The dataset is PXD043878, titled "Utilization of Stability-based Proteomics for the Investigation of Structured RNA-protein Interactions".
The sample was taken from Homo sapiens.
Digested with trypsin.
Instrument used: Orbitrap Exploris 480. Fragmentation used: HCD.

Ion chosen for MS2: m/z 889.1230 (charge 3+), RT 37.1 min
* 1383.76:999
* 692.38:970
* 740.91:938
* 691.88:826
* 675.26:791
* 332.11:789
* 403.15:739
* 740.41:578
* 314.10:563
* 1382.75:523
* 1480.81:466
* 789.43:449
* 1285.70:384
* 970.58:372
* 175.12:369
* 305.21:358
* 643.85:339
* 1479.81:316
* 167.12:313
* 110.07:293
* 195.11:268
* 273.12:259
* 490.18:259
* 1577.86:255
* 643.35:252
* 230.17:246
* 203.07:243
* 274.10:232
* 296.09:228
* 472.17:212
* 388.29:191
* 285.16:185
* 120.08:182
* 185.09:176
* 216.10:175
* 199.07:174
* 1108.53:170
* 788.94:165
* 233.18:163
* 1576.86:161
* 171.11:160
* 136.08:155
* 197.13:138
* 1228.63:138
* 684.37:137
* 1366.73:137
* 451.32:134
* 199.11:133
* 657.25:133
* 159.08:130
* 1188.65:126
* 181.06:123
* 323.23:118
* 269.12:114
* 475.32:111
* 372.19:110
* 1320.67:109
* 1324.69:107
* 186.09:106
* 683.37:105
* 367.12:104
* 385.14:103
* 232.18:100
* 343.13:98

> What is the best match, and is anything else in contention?
  (+42.01)-SSDASQGVITTPPPPSMPHK(+304.21)ER (99%)

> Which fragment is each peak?
- 692.38: y9 2+ isotope
- 740.91: y10 2+ isotope
- 691.88: y9 2+
- 675.26: b7
- 332.11: b3
- 403.15: b4
- 740.41: y10 2+
- 314.10: b3-H2O
- 1382.75: y9
- 1480.81: y10 isotope
- 1285.70: y8
- 970.58: y5
- 175.12: y1
- 305.21: cleaved tag
- 643.85: y8 2+ isotope
- 1479.81: y10
- 167.12: internal PP-CO
- 110.07: Imm-H
- 195.11: internal PP
- 273.12: internal SQG
- 490.18: b5
- 1577.86: y11 isotope
- 643.35: y8 2+
- 203.07: internal SD
- 274.10: internal SDA
- 472.17: b5-H2O
- 285.16: internal QGV
- 185.09: internal PS
- 216.10: internal SQ
- 199.07: b2-H2O
- 788.94: y11 2+
- 1576.86: y11
- 171.11: internal TP-CO
- 199.11: internal TP
- 657.25: b7-H2O
- 159.08: internal AS
- 1188.65: y7
- 372.19: internal SQGV
- 186.09: internal QG
- 683.37: y9-NH3 2+
- 385.14: b4-H2O

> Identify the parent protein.
Gamma-adducin (ADD3, Q9UEY8), residues 2 to 23.

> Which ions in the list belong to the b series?
b3, b4, b5 and b7.

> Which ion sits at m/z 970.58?
For m/z 970.58, the assignment is y5: the last 5 residues (PHKER), charge 1+.

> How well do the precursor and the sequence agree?
The expected m/z is 889.1240, making the error -1.1 ppm.